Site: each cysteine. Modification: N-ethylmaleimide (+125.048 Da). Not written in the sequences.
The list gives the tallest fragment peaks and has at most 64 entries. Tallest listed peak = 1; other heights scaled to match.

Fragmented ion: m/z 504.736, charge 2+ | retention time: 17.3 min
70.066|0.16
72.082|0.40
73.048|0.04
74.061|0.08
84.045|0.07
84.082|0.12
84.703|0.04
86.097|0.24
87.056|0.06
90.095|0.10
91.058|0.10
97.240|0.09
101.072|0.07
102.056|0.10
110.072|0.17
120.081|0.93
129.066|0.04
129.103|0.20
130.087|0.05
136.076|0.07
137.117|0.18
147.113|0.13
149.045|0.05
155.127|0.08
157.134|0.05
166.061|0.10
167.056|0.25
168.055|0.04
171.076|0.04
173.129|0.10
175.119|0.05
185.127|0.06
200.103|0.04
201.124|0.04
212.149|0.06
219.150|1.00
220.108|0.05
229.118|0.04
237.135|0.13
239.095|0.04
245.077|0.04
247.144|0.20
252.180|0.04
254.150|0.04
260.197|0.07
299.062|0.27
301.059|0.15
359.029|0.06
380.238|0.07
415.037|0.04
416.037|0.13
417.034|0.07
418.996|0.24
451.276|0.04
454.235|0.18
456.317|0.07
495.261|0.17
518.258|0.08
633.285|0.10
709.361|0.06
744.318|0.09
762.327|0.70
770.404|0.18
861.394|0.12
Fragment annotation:
* 72.082 = Imm-V
* 84.045 = Imm-E-H2O
* 84.082 = Imm-K-NH3
* 87.056 = Imm-N
* 101.072 = Imm-Q
* 102.056 = Imm-E
* 120.081 = Imm-F
* 129.103 = y1-H2O
* 130.087 = y1-NH3
* 147.113 = y1
* 201.124 = internal VE-CO
* 219.150 = a2
* 229.118 = internal VE
* 245.077 = internal ED
* 247.144 = b2
* 518.258 = y4
* 633.285 = y5
* 744.318 = y6-H2O
* 762.327 = y6
* 861.394 = y7
Best match: FVEDNQEK
How sure: 0.99
Other candidates: none close
Modifications: none | Chemical formula: C43H65N11O17 | Neutral mass: 1007.457 Da

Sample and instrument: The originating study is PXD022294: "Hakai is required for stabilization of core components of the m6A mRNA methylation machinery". Sample species: Drosophila melanogaster. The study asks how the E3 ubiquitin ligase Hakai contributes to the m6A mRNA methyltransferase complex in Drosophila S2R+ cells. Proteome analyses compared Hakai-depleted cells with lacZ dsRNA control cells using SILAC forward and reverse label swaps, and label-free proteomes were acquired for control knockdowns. Experimental condition: strain: S2R+; material: cells; silac mix: Hakai knockdown (heavy) vs lacZ control knockdown (light), forward. Proteins were subjected to digestion with trypsin. Acquisition details: instrument Q Exactive Plus, fragmentation HCD.